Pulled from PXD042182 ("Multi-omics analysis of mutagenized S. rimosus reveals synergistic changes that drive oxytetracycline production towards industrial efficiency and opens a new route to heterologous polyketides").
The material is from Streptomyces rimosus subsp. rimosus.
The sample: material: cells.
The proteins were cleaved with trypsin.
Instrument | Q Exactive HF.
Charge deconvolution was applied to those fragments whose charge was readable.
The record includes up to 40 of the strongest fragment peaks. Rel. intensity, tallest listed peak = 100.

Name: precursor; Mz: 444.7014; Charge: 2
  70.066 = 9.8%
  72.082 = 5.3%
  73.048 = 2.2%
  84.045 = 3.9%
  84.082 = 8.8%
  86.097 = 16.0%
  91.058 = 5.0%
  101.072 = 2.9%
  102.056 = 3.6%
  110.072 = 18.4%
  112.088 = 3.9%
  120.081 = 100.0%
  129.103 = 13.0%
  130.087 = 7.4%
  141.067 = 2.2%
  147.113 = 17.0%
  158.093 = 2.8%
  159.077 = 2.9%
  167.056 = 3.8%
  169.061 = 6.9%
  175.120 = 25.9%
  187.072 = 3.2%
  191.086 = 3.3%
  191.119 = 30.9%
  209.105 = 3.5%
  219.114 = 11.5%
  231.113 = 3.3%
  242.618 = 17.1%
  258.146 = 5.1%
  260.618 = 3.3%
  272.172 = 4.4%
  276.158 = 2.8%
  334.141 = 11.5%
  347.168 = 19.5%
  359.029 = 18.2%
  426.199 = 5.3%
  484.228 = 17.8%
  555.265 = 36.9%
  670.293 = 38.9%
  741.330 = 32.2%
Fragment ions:
immonium F: 120.081
y6: 670.293
y5: 555.265
y7: 741.330
a2: 191.119
y1: 175.120
y3: 347.168
immonium H: 110.072
y4: 484.228
y4 2+: 242.618
b3: 334.141
b2: 219.114
immonium R-NH3: 112.088
int AH: 209.105
int AD: 187.072
int AD-CO: 159.077
y1-NH3: 158.093
Best hit: FADAHGDR
Est. probability: 99%
Other candidates: none in contention
Formula: C37H53N13O13
Precursor mass error: -0.4 ppm
Bond coverage: 6 of 7
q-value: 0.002
Source protein: Transketolase 2 (tktB, A0ABY3YVY9)
Protein positions: 351-358
Species: Streptomyces rimosus
Specificity: one end was not made by the enzyme
Stretches of unproven order: G6-D7